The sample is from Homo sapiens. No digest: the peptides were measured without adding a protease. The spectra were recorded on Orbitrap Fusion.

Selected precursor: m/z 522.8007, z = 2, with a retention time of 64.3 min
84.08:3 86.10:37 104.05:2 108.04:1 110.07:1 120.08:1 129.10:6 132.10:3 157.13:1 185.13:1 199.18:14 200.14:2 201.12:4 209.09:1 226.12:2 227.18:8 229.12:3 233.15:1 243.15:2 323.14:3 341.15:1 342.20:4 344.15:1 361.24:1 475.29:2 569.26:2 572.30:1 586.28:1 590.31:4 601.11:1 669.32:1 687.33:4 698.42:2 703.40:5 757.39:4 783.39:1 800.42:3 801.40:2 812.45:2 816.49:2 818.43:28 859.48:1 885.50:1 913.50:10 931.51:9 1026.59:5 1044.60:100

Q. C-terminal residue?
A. L/I (leucine or isoleucine).

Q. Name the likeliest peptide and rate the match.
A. ILDLDNKTL
Reliability: 99%

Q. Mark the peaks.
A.
  84.08 Imm-K-NH3
  86.10 Imm-L/I
  132.10 y1+
  199.18 a2+
  201.12 internal-LD-CO
  227.18 b2+
  229.12 internal-LD
  233.15 y2+
  243.15 internal-NK
  342.20 b3+
  344.15 internal-DLD
  361.24 y3+
  475.29 y4+
  572.30 y5-H2O+
  590.31 y5+
  703.40 y6+
  800.42 y7-H2O+
  801.40 y7-NH3+
  812.45 b7+
  818.43 y7+
  885.50 a8+
  913.50 b8+
  931.51 y8+
  1044.60 p+